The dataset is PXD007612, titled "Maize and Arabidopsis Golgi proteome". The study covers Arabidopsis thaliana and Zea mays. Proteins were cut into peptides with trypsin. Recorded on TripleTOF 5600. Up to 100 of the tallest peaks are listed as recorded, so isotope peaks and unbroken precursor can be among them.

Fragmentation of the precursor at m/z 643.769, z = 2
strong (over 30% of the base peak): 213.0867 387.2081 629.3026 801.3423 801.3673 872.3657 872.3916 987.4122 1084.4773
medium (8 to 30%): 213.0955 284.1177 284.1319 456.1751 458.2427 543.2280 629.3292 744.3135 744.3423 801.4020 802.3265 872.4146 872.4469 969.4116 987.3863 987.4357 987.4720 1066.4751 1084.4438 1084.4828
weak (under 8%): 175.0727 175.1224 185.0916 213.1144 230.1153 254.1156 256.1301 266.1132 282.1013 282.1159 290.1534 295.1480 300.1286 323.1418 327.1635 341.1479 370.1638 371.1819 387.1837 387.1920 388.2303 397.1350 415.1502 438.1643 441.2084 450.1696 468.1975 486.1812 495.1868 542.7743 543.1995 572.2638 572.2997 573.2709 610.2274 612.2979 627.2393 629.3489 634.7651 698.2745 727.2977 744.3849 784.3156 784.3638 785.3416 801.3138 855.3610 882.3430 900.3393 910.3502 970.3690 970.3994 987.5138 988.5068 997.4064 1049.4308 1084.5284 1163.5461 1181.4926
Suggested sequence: DSPDAGDGNAPDR
Certainty: confident
PTMs: none; Formula: C49H75N17O24; Calculated monoisotopic mass: 1285.5171 Da; Explained intensity: 53%; Bonds covered: 11 of 12; Residues whose order the peaks leave open: D1-S2
Labelled peaks: a2 175.0727 | y1 175.1224 | int SP 185.0916 | int PD 213.0867 | b3-H2O 282.1013 | y2 290.1534 | b3 300.1286 | int PDAG 341.1479 | y3-NH3 370.1638 | y3 387.1920 | b4-H2O 397.1350 | b4 415.1502 | y4-NH3 441.2084 | int PDAGD 456.1751 | y4 458.2427 | b5 486.1812 | b6 543.1995 | y5 572.2638 | y6-NH3 612.2979 | y6 629.3026 | precursor-H2O++ 634.7651 | y7-NH3 727.2977 | y7 744.3135 | y8-NH3 784.3156 | y8 801.3423 | y9-NH3 855.3610 | y9 872.3916 | b10-H2O 882.3430 | b10 900.3393 | y10-H2O 969.4116 | y10-NH3 970.3994 | y10 987.4122 | b11 997.4064 | y11-H2O 1066.4751 | y11 1084.4773